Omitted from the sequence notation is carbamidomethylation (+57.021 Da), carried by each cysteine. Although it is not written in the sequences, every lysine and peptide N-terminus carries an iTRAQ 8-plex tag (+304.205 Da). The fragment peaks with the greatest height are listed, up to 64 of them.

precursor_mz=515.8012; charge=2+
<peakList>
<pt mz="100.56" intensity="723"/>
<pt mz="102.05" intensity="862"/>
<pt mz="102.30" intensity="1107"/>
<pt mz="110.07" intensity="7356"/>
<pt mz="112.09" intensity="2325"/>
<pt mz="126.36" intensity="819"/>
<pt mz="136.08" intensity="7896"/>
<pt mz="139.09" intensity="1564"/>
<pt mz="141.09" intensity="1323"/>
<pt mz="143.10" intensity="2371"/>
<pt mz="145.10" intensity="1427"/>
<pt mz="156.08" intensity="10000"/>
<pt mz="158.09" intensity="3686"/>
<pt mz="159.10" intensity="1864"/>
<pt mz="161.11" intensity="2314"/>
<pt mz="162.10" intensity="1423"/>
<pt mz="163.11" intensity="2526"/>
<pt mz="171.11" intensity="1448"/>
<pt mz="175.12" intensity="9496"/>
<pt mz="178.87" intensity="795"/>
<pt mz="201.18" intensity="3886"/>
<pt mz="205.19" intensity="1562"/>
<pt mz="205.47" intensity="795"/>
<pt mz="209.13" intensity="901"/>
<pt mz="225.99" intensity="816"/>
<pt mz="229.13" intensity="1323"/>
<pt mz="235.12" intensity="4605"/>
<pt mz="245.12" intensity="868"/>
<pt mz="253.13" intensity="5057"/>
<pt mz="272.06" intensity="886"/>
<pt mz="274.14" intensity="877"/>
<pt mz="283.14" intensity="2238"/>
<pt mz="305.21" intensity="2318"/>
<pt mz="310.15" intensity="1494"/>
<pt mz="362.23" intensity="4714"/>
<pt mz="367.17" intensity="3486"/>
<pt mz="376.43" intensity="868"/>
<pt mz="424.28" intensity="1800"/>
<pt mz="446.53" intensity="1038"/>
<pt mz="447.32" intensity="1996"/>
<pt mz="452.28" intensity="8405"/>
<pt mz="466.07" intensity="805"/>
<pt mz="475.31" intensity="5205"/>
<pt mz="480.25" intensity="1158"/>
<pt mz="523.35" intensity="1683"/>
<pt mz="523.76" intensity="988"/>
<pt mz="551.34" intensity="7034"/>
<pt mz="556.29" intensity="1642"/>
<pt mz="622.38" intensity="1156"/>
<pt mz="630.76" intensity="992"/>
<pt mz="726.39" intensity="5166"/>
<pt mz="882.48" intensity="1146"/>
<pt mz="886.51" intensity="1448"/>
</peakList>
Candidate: FVIGGPH (confident, 99%)
Molecular formula: C42[13C]7H75N12[15N]O11; Theoretical neutral mass: 1029.5914 Da; Error: -3.5 ppm; Intensity explained: 39%; Measured neutral mass: 1029.588 Da; Order taken from the database: none
Ions assigned: 110.07: imm. H | 156.08: y1 | 235.12: y2-18 | 253.13: y2 | 305.21: cleaved tag | 310.15: y3 | 367.17: y4 | 424.28: a1 | 452.28: b1 | 480.25: y5 | 523.35: a2 | 551.34: b2

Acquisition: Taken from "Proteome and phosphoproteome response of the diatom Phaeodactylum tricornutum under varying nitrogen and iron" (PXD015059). Sample origin: Phaeodactylum tricornutum. The diatom Phaeodactylum tricornutum was grown under varying iron levels over a diel cycle, or under short-term nitrogen changes with different nitrogen sources. The proteome and phosphoproteome were profiled with iTRAQ labelling to find phosphorylation changes tied to nutrient status. Recorded for this sample: material: cells; fraction: fraction 2. The instrument in this experiment was LTQ Orbitrap Velos.